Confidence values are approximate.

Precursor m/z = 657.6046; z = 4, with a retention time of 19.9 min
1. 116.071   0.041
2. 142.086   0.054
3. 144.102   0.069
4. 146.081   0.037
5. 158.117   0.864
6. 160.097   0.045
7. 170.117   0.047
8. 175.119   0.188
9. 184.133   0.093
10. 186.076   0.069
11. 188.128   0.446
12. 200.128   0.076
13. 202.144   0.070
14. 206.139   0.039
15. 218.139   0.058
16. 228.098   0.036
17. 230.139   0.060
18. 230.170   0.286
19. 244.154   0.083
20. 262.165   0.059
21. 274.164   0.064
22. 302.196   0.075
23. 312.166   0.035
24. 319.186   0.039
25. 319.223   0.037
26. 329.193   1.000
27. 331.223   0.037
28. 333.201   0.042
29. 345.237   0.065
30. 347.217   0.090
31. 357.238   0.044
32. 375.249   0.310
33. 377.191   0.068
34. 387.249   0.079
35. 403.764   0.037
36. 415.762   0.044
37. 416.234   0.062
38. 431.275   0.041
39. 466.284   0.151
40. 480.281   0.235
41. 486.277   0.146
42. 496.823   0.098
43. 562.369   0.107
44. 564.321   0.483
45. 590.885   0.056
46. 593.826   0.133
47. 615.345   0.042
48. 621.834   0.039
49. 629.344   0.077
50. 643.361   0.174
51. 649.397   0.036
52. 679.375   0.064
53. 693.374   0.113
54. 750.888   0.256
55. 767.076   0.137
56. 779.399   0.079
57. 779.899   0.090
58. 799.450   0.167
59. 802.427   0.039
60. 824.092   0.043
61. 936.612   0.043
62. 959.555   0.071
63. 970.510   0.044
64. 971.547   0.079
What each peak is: {"y1": 175.119, "y3": 329.193, "y7": 971.547, "y7²⁺": 486.277, "y9²⁺": 564.321, "y10²⁺": 621.834, "b2": 416.234, "b3²⁺": 387.249, "b4²⁺": 415.762, "b5": 959.555, "b5²⁺": 480.281, "b8²⁺": 593.826, "b9²⁺": 629.344, "b11²⁺": 693.374, "b12²⁺": 750.888, "b13²⁺": 779.399, "b18³⁺": 767.076, "y3-NH3": 312.166, "int(P(+15.99)GG)": 228.098, "int(P(+15.99)GK(+229.16)D)": 643.361, "whole tag": 230.170, "b13²⁺ M+1": 779.899}
Assignment: (+229.16)-GEK(+229.16)GEP(+15.99)GGAGADGVP(+15.99)GK(+229.16)DGPR (70%)
Precursor neutral mass: 2626.389 Da

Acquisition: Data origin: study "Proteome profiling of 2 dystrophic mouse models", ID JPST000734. The sample comes from Mus musculus. Digested with trypsin. Fragmentation was carried out by HCD, with Q Exactive as the instrument.